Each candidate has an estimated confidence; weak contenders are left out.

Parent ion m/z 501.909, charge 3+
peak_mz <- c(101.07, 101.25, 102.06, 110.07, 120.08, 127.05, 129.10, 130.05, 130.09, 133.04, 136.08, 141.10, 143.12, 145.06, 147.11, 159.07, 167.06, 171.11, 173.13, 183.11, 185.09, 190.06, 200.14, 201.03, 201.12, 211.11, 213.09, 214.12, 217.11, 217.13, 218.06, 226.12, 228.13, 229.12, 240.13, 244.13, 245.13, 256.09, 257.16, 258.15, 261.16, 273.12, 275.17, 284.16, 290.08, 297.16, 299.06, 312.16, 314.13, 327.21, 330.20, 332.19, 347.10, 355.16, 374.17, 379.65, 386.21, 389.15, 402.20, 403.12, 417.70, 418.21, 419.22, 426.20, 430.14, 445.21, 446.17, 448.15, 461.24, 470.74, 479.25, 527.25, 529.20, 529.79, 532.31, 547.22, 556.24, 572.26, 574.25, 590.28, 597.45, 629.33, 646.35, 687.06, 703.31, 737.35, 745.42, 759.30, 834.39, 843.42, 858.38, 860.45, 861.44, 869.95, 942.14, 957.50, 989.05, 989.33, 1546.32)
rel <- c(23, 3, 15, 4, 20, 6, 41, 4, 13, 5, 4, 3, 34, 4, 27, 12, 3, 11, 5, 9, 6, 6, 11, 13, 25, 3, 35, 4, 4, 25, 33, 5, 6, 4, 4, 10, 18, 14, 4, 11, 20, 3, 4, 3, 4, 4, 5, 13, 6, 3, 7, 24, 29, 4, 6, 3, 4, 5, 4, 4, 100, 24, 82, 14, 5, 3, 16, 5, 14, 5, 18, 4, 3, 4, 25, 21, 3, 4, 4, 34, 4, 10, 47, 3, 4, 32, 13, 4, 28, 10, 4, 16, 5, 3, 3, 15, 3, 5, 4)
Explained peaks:
147.11: y1+
275.17: y2+
332.19: y3+
419.22: y4+
532.31: y5+
646.35: y6+
745.42: y7+
860.45: y8+
957.50: y9+
479.25: y9++
218.06: b2+
347.10: b3+
446.17: b4+
547.22: b5+
759.30: b7+
129.10: y1-H2O+
130.09: y1-NH3+
257.16: y2-H2O+
258.15: y2-NH3+
402.20: y4-NH3+
629.33: y6-NH3+
843.42: y8-NH3+
470.74: y9-NH3++
529.20: b5-H2O+
190.06: a2+
273.12: SGQ internal
312.16: PDV internal
314.13: TPD internal
386.21: ISGQ internal
389.15: C[+57.0215]EV internal
426.20: PDVN internal
101.07: Imm-Q
102.06: Imm-E
133.04: Imm-C(cam)
Best hit: GC[+57.0215]EVTPDVNISGQK (almost certain, 99%)
PTMs: carbamidomethylation on C2; Formula: C61H102N18O24S; Calculated monoisotopic mass: 1502.7035 Da; From protein: Fermitin family homolog 2 (FERMT2, Q96AC1); Location: 425-438; Protein's organism: Homo sapiens; Precursor neutral mass: 1502.705 Da; Stretches of unproven order: G1-C2

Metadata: This sample is of Homo sapiens origin. Sample conditions: method: Q Exactive, LC-MS/MS. Proteins were subjected to digestion with trypsin. Peptides were fragmented with HCD.